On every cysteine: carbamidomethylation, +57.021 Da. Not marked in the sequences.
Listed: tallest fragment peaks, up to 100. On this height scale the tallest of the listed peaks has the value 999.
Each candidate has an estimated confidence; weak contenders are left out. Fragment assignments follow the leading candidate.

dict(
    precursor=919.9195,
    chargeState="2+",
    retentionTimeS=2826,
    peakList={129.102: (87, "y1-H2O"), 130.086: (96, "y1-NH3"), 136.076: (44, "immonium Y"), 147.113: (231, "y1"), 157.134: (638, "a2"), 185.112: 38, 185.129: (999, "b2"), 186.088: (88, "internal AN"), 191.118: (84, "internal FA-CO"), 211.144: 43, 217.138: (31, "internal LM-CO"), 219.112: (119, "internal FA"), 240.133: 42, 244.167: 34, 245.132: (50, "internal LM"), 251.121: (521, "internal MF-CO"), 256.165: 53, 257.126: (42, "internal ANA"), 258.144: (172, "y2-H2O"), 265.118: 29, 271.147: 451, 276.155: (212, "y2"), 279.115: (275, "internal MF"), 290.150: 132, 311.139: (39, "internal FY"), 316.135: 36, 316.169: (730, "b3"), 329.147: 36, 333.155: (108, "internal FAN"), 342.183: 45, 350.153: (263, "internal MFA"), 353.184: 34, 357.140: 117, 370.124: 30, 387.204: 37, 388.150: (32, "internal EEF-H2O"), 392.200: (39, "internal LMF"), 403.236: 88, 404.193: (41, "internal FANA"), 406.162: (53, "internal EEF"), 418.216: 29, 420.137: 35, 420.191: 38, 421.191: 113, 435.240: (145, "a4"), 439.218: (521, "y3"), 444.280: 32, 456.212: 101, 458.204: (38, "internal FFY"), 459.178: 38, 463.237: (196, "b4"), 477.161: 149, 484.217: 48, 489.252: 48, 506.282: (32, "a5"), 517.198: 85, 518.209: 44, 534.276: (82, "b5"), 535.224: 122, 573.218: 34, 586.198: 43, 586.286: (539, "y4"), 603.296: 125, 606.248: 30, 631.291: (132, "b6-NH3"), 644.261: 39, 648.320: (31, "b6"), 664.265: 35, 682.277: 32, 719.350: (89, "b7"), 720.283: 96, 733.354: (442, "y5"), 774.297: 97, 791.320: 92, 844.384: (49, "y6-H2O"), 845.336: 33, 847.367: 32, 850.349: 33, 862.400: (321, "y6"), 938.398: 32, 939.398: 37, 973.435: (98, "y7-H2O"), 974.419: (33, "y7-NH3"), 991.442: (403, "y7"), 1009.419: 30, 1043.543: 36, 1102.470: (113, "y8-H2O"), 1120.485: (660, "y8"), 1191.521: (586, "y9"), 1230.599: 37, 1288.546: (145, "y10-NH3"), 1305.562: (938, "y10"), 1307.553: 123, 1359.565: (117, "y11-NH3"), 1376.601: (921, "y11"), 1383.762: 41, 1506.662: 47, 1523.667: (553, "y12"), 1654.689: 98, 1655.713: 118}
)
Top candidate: ALMFANAEEEFFYEK (confidence 99%)
Theoretical neutral mass: 1837.8233 Da
Backbone bonds with an ion: 13 of 14
Protein: BRCA2 and CDKN1A-interacting protein (BCCIP, Q9P287)
Organism: Homo sapiens
Observed mass: 1837.824 Da
Residues the ladder does not order: A1-L2

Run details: The origin of the sample is Homo sapiens. Sample details: run type: fraction series; strain: Hep3B; material: cells; health: hepatocellular carcinoma; method: Q Exactive, data-dependent LC-MS/MS; fraction: fraction 4. The experiment used HCD for fragmentation.